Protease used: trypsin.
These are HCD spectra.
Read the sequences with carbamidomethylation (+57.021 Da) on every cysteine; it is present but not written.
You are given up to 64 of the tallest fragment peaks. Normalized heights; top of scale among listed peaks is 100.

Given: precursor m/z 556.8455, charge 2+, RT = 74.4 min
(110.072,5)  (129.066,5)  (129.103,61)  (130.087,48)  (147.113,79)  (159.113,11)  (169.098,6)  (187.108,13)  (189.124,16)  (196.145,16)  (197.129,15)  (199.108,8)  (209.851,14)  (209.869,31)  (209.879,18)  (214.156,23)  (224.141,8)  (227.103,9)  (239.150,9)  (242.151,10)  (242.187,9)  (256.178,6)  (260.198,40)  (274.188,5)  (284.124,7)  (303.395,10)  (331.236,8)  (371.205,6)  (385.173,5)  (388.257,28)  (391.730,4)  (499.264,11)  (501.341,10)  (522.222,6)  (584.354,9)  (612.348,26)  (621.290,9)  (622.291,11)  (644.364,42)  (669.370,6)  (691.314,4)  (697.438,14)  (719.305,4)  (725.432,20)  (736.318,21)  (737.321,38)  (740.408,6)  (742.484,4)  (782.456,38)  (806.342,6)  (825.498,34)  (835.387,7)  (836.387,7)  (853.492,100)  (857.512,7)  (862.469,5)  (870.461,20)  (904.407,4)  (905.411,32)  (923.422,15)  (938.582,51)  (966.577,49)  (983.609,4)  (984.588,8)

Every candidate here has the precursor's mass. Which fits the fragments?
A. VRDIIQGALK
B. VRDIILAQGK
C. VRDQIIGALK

The peptide is VRDQIIGALK (C). Match counts for b and y ions: 13 for A, 6 for B and 16 for C.

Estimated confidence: 99%
Annotated peaks:
mz,ion
129.066,internal GA
129.103,y1-18
130.087,y1-17
147.113,y1
214.156,internal QI-28
239.150,b2-17
242.151,internal QI
242.187,y2-18
256.178,b2
260.198,y2
331.236,y3
371.205,b3
388.257,y4
391.730,b7(2+)
499.264,b4
501.341,y5
584.354,a5
612.348,b5
697.438,a6
725.432,b6
742.484,y7
782.456,b7
825.498,a8
853.492,b8
857.512,y8
938.582,a9
966.577,b9